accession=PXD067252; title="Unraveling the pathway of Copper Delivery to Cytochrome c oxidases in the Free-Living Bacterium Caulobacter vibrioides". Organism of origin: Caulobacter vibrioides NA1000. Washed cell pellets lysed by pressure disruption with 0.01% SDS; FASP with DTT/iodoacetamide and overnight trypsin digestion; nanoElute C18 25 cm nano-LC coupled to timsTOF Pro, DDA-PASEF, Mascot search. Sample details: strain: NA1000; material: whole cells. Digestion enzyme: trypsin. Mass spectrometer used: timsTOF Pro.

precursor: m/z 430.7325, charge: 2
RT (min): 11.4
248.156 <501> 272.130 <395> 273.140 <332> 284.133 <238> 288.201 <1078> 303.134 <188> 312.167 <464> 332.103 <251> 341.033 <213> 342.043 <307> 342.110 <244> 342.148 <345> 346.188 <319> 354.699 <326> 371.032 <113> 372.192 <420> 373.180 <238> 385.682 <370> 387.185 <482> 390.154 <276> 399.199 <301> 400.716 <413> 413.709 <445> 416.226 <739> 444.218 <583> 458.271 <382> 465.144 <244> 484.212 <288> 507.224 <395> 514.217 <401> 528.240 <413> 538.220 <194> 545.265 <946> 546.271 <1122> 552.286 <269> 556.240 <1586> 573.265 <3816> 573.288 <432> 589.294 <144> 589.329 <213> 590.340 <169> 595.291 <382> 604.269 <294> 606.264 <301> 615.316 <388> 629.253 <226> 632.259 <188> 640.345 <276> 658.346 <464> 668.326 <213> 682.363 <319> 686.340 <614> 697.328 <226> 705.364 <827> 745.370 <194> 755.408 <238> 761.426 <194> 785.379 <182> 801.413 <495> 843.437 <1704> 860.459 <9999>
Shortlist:
1) RDTAEIR | 75%
2) RDTAELR | 10%
The I/L forms fit the peaks equally well.
Observed mass: 859.450 Da
Ions assigned under the best match: 288.201 [y2]; 589.329 [y5]; 272.130 [b2]; 373.180 [b3]; 444.218 [b4]; 573.265 [b5]; 686.340 [b6]; 556.240 [b5-NH3]; 668.326 [b6-H2O]; 416.226 [a4]; 545.265 [a5]; 658.346 [a6]; 860.459 [precursor]